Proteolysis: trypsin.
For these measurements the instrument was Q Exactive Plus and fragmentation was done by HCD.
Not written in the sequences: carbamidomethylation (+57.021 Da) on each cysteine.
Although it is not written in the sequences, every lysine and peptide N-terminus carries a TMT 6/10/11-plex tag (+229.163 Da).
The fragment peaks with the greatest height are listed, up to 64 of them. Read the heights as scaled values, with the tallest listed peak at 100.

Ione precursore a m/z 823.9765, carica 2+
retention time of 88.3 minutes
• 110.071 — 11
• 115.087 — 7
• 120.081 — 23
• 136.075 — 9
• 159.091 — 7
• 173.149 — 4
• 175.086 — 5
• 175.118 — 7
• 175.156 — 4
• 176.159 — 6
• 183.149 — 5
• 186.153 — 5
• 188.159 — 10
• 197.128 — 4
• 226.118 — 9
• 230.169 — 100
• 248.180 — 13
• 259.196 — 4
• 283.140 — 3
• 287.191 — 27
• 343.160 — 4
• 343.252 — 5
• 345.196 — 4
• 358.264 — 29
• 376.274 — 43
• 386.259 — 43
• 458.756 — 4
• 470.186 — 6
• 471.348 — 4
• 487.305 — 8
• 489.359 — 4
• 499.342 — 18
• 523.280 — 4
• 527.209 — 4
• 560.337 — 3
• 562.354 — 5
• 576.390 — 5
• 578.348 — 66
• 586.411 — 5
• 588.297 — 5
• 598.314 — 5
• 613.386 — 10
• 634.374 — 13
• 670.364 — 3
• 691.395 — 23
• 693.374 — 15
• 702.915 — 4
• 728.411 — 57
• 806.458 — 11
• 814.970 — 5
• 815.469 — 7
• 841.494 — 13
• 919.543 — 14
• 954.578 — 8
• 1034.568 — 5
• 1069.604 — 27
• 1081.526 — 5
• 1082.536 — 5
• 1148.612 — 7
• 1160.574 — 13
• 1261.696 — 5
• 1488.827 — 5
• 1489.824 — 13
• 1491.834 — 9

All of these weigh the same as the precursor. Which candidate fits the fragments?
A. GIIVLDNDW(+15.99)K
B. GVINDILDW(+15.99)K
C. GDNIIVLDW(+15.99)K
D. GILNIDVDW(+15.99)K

The peptide is GVINDILDW(+15.99)K (B).

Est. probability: 90%
Ion assignments:
159.091  imm. W
230.169  tag ion
259.196  a_1
287.191  b_1
343.160  int(IND)
358.264  a_2
376.274  y_1
386.259  b_2
471.348  a_3
499.342  b_3
560.337  y_2-H2O
578.348  y_2
613.386  b_4
693.374  y_3
728.411  b_5
806.458  y_4
814.970  precursor-H2O++
815.469  precursor-NH3++
841.494  b_6
919.543  y_5
954.578  b_7
1034.568  y_6
1069.604  b_8
1148.612  y_7
1261.696  y_8